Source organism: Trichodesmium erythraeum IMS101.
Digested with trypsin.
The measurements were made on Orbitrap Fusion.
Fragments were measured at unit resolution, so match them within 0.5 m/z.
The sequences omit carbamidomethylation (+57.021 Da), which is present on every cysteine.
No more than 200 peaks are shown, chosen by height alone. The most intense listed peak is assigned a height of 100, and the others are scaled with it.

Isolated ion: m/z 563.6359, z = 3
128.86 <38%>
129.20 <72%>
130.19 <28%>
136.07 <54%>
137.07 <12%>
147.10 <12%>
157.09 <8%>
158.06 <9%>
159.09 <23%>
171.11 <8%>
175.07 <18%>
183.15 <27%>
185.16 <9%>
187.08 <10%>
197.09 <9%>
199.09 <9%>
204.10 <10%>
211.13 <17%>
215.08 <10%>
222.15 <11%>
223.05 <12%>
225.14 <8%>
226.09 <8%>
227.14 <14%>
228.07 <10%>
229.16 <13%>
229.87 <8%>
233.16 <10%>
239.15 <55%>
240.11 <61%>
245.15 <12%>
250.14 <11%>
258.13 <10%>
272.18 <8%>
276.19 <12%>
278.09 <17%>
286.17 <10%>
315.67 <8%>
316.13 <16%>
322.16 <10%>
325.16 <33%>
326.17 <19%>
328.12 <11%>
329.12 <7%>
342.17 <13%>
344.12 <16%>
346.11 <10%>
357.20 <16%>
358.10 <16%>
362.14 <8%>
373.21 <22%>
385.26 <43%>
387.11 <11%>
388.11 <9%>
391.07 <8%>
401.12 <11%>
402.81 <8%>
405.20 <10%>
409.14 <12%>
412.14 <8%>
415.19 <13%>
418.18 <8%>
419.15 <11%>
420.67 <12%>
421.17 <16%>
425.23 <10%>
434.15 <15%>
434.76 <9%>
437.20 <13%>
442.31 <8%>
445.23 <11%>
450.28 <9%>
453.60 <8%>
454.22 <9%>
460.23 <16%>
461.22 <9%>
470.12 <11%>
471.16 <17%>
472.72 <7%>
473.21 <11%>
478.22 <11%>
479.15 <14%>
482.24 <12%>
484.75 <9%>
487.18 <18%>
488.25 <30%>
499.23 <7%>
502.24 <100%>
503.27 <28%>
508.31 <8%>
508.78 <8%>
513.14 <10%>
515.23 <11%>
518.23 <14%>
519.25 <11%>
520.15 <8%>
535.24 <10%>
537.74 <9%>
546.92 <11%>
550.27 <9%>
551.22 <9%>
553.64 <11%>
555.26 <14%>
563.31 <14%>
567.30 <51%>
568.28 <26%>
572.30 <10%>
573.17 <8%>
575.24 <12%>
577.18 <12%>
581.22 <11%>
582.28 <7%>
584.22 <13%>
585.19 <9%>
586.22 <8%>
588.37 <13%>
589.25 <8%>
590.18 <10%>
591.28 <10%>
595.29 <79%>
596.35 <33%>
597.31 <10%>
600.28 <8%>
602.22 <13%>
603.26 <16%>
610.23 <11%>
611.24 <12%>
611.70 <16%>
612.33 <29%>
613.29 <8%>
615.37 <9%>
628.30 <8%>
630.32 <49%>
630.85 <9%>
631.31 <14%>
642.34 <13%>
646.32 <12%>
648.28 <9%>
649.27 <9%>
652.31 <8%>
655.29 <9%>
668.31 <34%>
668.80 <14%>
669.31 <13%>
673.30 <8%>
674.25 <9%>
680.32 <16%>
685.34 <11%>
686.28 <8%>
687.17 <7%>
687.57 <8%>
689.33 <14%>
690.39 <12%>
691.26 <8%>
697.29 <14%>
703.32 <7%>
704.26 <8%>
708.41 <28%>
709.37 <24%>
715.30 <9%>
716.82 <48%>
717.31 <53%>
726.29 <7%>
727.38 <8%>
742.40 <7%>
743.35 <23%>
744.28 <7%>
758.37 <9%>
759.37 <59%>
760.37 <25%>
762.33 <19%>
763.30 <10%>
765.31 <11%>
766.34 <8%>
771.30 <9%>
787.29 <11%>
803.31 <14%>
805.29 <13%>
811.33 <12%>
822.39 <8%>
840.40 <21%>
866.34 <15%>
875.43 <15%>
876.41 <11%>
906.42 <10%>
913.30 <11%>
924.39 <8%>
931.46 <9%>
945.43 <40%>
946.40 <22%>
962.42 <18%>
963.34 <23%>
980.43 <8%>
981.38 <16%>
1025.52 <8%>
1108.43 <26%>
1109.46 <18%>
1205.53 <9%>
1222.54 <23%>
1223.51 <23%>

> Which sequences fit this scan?
QKPLNYWEKPVMR, 99%

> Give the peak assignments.
129.20 -> b2(2+) | 136.07 -> Imm-Y | 157.09 -> y1-H2O | 159.09 -> Imm-W | 175.07 -> y1 | 229.16 -> a2 | 239.15 -> b2-H2O | 240.11 -> b2-NH3 | 405.20 -> y3 | 473.21 -> y7(2+) | 502.24 -> y4 | 503.27 -> y4+i | 581.22 -> b5 | 630.32 -> y5 | 668.31 -> y10(2+) | 717.31 -> y11(2+) | 726.29 -> b6-H2O | 727.38 -> b6-NH3 | 742.40 -> y6-NH3 | 759.37 -> y6 | 760.37 -> y6+i | 945.43 -> y7 | 946.40 -> y7+i | 1108.43 -> y8 | 1109.46 -> y8+i | 1222.54 -> y9

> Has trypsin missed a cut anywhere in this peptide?
None were missed.

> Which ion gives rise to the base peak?
The ion y4 accounts for m/z 502.24: the last 4 residues (PVMR), charge 1+.